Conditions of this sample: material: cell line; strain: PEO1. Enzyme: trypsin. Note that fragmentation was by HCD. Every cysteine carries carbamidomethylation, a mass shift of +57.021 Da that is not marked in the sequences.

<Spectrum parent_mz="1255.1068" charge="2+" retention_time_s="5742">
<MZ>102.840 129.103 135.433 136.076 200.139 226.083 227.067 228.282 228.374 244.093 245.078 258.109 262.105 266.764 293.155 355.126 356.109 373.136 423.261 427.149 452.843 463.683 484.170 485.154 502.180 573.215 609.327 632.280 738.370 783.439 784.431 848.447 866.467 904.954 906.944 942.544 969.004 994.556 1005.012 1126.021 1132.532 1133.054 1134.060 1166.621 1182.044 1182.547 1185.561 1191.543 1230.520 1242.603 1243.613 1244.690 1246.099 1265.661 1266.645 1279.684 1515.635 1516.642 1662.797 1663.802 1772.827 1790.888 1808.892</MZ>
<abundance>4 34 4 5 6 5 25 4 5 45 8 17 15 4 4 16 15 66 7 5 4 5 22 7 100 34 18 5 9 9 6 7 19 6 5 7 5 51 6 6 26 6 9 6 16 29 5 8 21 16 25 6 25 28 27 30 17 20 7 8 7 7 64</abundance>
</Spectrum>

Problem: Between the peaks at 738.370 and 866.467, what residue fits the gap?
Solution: The match is lysine (K): gap 128.097, residue mass 128.095.

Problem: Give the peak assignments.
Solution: y3 = 423.261; y5 = 609.327; y6 = 738.370; y7 = 866.467; y8 = 994.556; y10 = 1166.621; y11 = 1279.684; y16 = 1808.892; y16²⁺ = 904.954; y17²⁺ = 969.004; y20²⁺ = 1133.054; b2 = 245.078; b3 = 373.136; b4 = 502.180; b5 = 573.215; b11 = 1230.520; b14 = 1515.635; b21²⁺ = 1182.044; y1-H2O = 129.103; y7-H2O = 848.447; y16-H2O = 1790.888; b2-H2O = 227.067; b3-H2O = 355.126; b3-NH3 = 356.109; b4-H2O = 484.170; b4-NH3 = 485.154; p-H2O²⁺ = 1246.099; internal AK = 200.139; internal DQ = 244.093; internal QE = 258.109; Imm-Y = 136.076; b21²⁺+i = 1182.547; b14+i = 1516.642

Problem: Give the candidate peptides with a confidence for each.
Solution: [+42.0106]-SDQEAKPSTEDLGDKKEGEYIK
Confidence: 0.99

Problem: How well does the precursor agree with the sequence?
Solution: From the calculated m/z, 1255.1007, an error of +4.9 ppm follows.

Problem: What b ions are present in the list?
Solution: b2, b3, b4, b5, b11, b14 and b21.